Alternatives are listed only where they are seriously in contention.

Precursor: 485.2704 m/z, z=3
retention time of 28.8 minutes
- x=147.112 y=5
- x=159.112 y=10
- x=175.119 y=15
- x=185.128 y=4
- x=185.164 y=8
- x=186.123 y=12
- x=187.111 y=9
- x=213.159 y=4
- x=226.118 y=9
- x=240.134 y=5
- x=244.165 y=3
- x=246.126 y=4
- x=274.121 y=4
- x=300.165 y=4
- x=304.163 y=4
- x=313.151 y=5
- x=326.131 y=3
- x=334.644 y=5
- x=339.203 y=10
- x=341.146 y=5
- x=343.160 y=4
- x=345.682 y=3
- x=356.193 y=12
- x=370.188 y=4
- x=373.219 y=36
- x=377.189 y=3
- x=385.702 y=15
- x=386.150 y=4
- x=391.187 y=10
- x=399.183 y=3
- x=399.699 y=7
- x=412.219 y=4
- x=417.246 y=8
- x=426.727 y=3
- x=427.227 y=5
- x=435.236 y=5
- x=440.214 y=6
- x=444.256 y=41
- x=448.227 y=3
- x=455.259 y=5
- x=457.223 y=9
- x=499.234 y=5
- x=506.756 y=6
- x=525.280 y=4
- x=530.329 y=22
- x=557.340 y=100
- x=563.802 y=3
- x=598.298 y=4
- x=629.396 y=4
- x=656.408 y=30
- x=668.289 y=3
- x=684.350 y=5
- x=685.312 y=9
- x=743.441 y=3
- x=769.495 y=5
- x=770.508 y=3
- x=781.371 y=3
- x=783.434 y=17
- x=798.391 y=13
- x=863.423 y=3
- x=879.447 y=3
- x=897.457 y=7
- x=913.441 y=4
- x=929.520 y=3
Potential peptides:
1. GKNPQC(+57.02)LVLAPTR (confident, 99%)
PTMs: carbamidomethylation on C6
Theoretical neutral mass: 1452.7871 Da
Precursor error: +1.5 ppm
Cleavages seen: 9 of 12
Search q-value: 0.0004
Precursor neutral mass: 1452.789 Da
Order not fixed by the main ion series: G1-K2, P4-Q5, P11-T12
Marked peaks:
- x=147.112 y=5 [?]
- x=159.112 y=10 [?]
- x=175.119 y=15 [y1]
- x=185.128 y=4 [int. LA]
- x=185.164 y=8 [int. LV-28]
- x=186.123 y=12 [b2]
- x=187.111 y=9 [y3(2+)]
- x=213.159 y=4 [int. LV]
- x=226.118 y=9 [int. PQ]
- x=240.134 y=5 [?]
- x=244.165 y=3 [?]
- x=246.126 y=4 [int. C(+57.02)L-28]
- x=274.121 y=4 [int. C(+57.02)L]
- x=300.165 y=4 [b3]
- x=304.163 y=4 [?]
- x=313.151 y=5 [?]
- x=326.131 y=3 [?]
- x=334.644 y=5 [b6-17(2+)]
- x=339.203 y=10 [?]
- x=341.146 y=5 [?]
- x=343.160 y=4 [b6(2+)]
- x=345.682 y=3 [?]
- x=356.193 y=12 [y3-17]
- x=370.188 y=4 [?]
- x=373.219 y=36 [y3]
- x=377.189 y=3 [?]
- x=385.702 y=15 [?]
- x=386.150 y=4 [int. PQC(+57.02)]
- x=391.187 y=10 [b7-17(2+)]
- x=399.183 y=3 [?]
- x=399.699 y=7 [b7(2+)]
- x=412.219 y=4 [?]
- x=417.246 y=8 [?]
- x=426.727 y=3 [?]
- x=427.227 y=5 [y4-17]
- x=435.236 y=5 [?]
- x=440.214 y=6 [?]
- x=444.256 y=41 [y4]
- x=448.227 y=3 [?]
- x=455.259 y=5 [?]
- x=457.223 y=9 [?]
- x=499.234 y=5 [int. PQC(+57.02)L]
- x=506.756 y=6 [?]
- x=525.280 y=4 [b5]
- x=530.329 y=22 [?]
- x=557.340 y=100 [y5]
- x=563.802 y=3 [?]
- x=598.298 y=4 [int. PQC(+57.02)LV]
- x=629.396 y=4 [?]
- x=656.408 y=30 [y6]
- x=668.289 y=3 [b6-17]
- x=684.350 y=5 [?]
- x=685.312 y=9 [b6]
- x=743.441 y=3 [?]
- x=769.495 y=5 [y7]
- x=770.508 y=3 [?]
- x=781.371 y=3 [b7-17]
- x=783.434 y=17 [?]
- x=798.391 y=13 [b7]
- x=863.423 y=3 [?]
- x=879.447 y=3 [b8-18]
- x=897.457 y=7 [b8]
- x=913.441 y=4 [?]
- x=929.520 y=3 [y8]

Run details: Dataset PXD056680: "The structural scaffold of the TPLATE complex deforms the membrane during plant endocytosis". The sample derives from Arabidopsis thaliana. Purified TPLATE complex crosslinked with DSSO in solution, reduced, alkylated, Trypsin/LysC digested; nanoLC on 50 cm μPAC C18 column, Orbitrap Fusion Lumos data-dependent acquisition with stepped HCD. The digesting enzyme was trypsin.